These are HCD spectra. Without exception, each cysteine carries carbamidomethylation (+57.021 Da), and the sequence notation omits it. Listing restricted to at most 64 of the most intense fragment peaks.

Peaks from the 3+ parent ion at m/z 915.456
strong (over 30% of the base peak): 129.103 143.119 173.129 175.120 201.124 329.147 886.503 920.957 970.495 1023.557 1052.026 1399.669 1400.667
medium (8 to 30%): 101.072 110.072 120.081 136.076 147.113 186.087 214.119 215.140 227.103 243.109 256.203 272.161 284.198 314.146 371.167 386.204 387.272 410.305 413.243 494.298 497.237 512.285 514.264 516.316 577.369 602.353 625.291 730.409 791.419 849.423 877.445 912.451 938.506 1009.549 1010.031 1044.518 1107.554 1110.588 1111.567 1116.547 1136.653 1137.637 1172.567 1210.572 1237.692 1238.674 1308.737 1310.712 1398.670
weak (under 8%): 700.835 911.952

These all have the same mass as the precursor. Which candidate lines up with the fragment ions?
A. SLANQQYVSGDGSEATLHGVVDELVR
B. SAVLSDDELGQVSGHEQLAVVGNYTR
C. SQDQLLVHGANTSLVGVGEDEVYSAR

A, sequence SLANQQYVSGDGSEATLHGVVDELVR. b and y ions matched to peaks: 19 for A, 1 for B and 2 for C.

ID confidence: 99%
What each peak is: imm(Q) at 101.072, imm(H) at 110.072, imm(Y) at 136.076, a2 at 173.129, y1 at 175.120, internal AN at 186.087, b2 at 201.124, internal TL at 215.140, internal NQ at 243.109, b3 at 272.161, internal ANQ at 314.146, internal NQQ at 371.167, b4 at 386.204, y3 at 387.272, b5-NH3 at 497.237, y9^2 at 512.285, b5 at 514.264, y4 at 516.316, b6-NH3 at 625.291, y6 at 730.409, y15^2 at 791.419, y17^2 at 877.445, y8 at 886.503, y18-H2O^2 at 911.952, y18-NH3^2 at 912.451, y18^2 at 920.957, y19^2 at 970.495, y9 at 1023.557, y20^2 at 1052.026, y21-NH3^2 at 1107.554, y10 at 1136.653, y11 at 1237.692, y12 at 1308.737